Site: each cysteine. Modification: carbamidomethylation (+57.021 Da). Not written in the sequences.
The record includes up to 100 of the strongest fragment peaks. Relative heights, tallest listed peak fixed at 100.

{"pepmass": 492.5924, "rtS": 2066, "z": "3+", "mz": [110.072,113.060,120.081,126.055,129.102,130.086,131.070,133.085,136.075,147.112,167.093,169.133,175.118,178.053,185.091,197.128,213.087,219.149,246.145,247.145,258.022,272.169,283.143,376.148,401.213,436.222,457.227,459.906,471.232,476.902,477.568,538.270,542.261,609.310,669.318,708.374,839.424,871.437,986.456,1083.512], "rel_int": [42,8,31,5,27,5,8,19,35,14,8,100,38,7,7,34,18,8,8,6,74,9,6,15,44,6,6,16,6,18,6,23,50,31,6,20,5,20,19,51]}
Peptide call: VPPVPDYVAHPER [99%]
Elemental formula: C68H102N18O19
Calculated monoisotopic mass: 1474.7569 Da
Share of listed intensity explained: 66%
Backbone bonds with an ion: 9 of 12
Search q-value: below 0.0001
Source protein: U5 small nuclear ribonucleoprotein TSSC4 (TSSC4, Q9Y5U2)
Residues: 149-161
Assigned peaks: 110.072 (immonium H), 136.075 (immonium Y), 169.133 (a2), 175.118 (y1), 185.091 (PD-CO internal), 197.128 (b2), 213.087 (PD internal), 376.148 (PDY internal), 401.213 (y3), 436.222 (y7^2), 471.232 (YVAH internal), 538.270 (y4), 542.261 (y9^2), 609.310 (y5), 669.318 (PPVPDY internal), 708.374 (y6), 871.437 (y7), 986.456 (y8), 1083.512 (y9)

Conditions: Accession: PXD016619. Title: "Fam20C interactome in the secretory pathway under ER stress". Species of origin: Homo sapiens. Conditions of this sample: strain: HepG2; material: cells; genotype: FLAG-tagged Fam20C overexpression; extract: anti-FLAG immunoprecipitation, in-gel digest. The proteins were cleaved with trypsin. The fragmentation method was HCD, and the measurements were made on Q Exactive.